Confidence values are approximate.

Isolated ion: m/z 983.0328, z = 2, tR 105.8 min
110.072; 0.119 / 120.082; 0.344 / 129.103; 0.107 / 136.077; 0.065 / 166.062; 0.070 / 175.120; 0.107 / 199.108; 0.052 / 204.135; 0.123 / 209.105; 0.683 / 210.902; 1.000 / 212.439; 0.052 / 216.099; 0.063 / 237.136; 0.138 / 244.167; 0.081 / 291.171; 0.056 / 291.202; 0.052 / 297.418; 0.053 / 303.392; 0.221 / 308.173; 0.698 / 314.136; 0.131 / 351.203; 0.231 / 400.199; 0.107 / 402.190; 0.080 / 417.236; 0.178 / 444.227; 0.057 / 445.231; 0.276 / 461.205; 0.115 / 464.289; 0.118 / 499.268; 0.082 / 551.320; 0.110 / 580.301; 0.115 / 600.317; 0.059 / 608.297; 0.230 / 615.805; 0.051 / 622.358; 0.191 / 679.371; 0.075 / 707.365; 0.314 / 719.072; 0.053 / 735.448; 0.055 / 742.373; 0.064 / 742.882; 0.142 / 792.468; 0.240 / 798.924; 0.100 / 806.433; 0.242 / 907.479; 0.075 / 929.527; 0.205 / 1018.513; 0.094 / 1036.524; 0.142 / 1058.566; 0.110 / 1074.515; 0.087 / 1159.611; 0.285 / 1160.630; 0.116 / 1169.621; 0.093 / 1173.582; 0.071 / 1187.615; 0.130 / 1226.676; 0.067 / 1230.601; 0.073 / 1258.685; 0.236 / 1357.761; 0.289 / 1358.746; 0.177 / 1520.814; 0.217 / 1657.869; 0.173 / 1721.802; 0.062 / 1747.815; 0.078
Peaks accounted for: 308.17 is b(3), 209.11 is b(2), 120.08 is immonium F, 707.37 is b(6), 1357.76 is y(13), 1159.61 is y(11), 445.23 is b(4), 806.43 is b(7), 792.47 is y(8), 1258.69 is y(12), 351.20 is y(3), 608.30 is b(5), 1520.81 is y(14), 929.53 is y(9), 622.36 is y(6), 417.24 is a(4), 1657.87 is y(15), 1036.52 is b(9), 237.14 is internal HV, 204.14 is y(2), 110.07 is immonium H, 464.29 is y(4), 580.30 is a(5), 551.32 is y(5), 1058.57 is y(10), 129.10 is y(1)-H2O, 400.20 is internal VHY, 798.92 is b(15)-H2O²⁺, 1018.51 is b(9)-H2O, 499.27 is internal VHYV, 907.48 is b(8), 679.37 is y(13)²⁺, 1230.60 is b(11), 1173.58 is b(10), 136.08 is immonium Y, 742.37 is b(14)-H2O²⁺, 735.45 is y(7), 615.81 is b(11)²⁺
Likeliest peptide: AHVHYVVTEHGIASLFGK
P(correct): 0.90
Also possible: nothing close
PTMs: none; Chemical formula: C91H137N25O24; Precursor error: +12.3 ppm; Explained intensity: 68%; Cleavages seen: 15 of 17; Protein's organism: Drosophila melanogaster; Measured neutral mass: 1964.051 Da; Residues the ladder does not order: A1-H2, G17-K18

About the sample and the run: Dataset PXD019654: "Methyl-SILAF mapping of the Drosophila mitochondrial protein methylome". This one is from Drosophila melanogaster. The study maps mitochondrial protein methylation in Drosophila larvae using stable isotope labelling of amino acids in flies (methyl-SILAF) on holidic food. These runs appear to test whether folate species contribute methyl groups to proteins: larvae were fed heavy-labelled serine and total lysates were compared with a background run. Proteins were digested with trypsin. Frag. method: HCD.